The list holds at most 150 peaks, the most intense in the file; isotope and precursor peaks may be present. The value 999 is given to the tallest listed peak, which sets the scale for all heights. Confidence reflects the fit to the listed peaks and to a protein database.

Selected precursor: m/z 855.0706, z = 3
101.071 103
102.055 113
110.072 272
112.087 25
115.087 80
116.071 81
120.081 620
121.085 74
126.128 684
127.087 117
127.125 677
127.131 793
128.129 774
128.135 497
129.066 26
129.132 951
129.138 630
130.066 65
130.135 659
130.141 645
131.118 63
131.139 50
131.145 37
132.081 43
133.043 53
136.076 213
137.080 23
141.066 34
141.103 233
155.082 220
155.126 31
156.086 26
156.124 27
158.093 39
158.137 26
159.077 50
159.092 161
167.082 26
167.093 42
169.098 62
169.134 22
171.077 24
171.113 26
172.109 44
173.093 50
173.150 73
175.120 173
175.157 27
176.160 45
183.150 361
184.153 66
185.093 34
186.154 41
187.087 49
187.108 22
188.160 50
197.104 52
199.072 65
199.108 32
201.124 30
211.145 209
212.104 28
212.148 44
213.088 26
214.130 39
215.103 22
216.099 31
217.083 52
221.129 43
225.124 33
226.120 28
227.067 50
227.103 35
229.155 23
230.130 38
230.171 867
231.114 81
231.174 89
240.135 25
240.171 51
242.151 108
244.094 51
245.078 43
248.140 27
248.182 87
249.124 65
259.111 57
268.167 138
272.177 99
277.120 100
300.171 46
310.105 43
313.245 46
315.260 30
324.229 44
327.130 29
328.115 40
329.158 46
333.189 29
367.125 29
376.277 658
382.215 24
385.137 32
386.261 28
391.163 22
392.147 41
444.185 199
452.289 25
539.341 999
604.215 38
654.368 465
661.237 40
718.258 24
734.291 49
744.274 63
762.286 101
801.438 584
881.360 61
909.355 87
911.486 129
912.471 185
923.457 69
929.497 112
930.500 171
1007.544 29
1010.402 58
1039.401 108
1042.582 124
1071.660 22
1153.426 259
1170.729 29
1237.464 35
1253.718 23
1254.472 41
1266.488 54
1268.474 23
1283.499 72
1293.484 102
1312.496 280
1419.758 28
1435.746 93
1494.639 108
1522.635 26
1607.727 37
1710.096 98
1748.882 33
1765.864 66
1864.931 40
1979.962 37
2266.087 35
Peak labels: y2+ at 539.34; tag reporter at 129.13; intact tag at 230.17; tag reporter at 127.13; tag reporter at 128.13; tag reporter at 126.13; tag reporter at 127.13; tag reporter at 130.14; y1+ at 376.28; tag reporter at 130.14; tag reporter at 129.14; imm F at 120.08; y4+ at 801.44; tag reporter at 128.14; y3+ at 654.37; internal PL-CO at 183.15; b10+ at 1153.43; internal GP at 155.08; imm Y at 136.08; internal PL at 211.15; b4+ at 444.19; y5-NH3+ at 912.47; internal GPL at 268.17; y5-H2O+ at 911.49; y6+ at 1042.58; internal GP-CO at 127.09; imm E at 102.06; y5+ at 929.50; internal LQ at 242.15; imm Q at 101.07; b12-H2O+ at 1293.48; b7+ at 762.29; internal FE at 277.12; intact tag isotope at 231.17; b8+ at 909.36; internal TF-H2O at 231.11; imm F isotope at 121.09; internal PL-CO isotope at 184.15; internal TF at 249.12; internal DT-H2O at 199.07; b7-H2O+ at 744.27; a8+ at 881.36; internal FE-H2O at 259.11; imm C(cam) at 133.04; internal DT at 217.08; b2-NH3+ at 197.10; internal ED-H2O at 227.07; tag reporter at 131.14; internal GT at 159.08; a7+ at 734.29; b3+ at 329.16; internal PLL at 324.23; internal PL isotope at 212.15; internal ED at 245.08; internal TF-CO at 221.13; b11+ at 1254.47; internal FED at 392.15; b6+ at 661.24; b2+ at 214.13; b5+ at 604.22; tag reporter at 131.15; internal GT-H2O at 141.07; internal GP isotope at 156.09; imm R-NH3 at 112.09; internal PLLQ at 452.29; imm Y isotope at 137.08; internal QFD at 391.16
Candidates:
* GRDDC[+57.0215]GTFEDTGPLLQFDYK[+229.1629], 0.99
Molecular formula: C109[13C]4H168N27[15N]O38S | Monoisotopic mass: 2562.1900 Da | Share of listed intensity explained: 77% | Bond coverage: 15 of 19 | Organism: Homo sapiens | Observed mass: 2562.190 Da | Residues the ladder does not order: G1-R2, E9-D10, G12-L14

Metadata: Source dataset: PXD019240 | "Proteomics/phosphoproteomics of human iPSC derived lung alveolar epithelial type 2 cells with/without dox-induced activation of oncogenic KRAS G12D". organism=Homo sapiens. Experimental condition: strain: iPSC line with NKX2-1 GFP and SFTPC tdTomato reporters; material: iPSC-derived alveolar epithelial type 2 cells; genotype: doxycycline-inducible KRAS G12D in AAVS1; extract: whole proteome; tmt mix: doxycycline vs vehicle. Digestion enzyme: trypsin. Spectrometer: Q Exactive HF-X. The peak lists were processed by MaxQuant, which moves fragments of known charge to their 1+ m/z.